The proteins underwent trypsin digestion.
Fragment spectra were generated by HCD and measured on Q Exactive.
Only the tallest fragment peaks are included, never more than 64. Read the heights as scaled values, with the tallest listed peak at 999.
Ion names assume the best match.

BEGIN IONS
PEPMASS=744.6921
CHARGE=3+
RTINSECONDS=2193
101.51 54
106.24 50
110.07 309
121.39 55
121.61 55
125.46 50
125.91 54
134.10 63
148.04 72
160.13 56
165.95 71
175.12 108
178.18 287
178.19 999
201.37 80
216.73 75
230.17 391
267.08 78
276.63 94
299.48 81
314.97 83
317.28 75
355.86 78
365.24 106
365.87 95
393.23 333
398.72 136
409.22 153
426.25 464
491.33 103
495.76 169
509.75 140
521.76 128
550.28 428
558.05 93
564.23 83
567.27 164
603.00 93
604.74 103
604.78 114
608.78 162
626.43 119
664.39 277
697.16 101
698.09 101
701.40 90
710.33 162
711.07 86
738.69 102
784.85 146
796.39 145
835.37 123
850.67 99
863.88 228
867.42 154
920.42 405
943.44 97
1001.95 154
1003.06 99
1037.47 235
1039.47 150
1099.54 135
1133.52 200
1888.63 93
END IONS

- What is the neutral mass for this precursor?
  2231.054 Da [(m/z − 1.00728) × 3].

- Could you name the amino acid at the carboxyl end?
  It is arginine (R).

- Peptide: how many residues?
  18 amino acid residues.

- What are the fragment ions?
  426.25: y4 | 550.28: y10^2 | 920.42: y17^2 | 230.17: intact tag | 393.23: b1 | 110.07: Imm-H | 664.39: b4 | 863.88: y16^2 | 1133.52: b8 | 567.27: b8^2 | 710.33: b11^2 | 608.78: b9-H2O^2 | 867.42: y8-NH3 | 409.22: y4-NH3 | 784.85: y14^2 | 796.39: y7-NH3 | 509.75: b7^2 | 1099.54: y10 | 835.37: y15^2 | 175.12: y1 | 365.24: a1 | 738.69: p-H2O^3 | 943.44: b15-H2O^2

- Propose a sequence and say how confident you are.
  [TMT6plex]-YIGTHGC[Carbamidomethyl]DTNAAC[Carbamidomethyl]RPGPR, probability 0.99

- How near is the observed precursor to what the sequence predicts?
  A theoretical m/z of 744.6915 puts the error at +0.8 ppm.

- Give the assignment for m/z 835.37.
  mz=835.37; ion=y15^2; description=the last 15 residues (THGCDTNAACRPGPR), charge 2+

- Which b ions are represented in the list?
  b1, b4, b7, b8 and b11.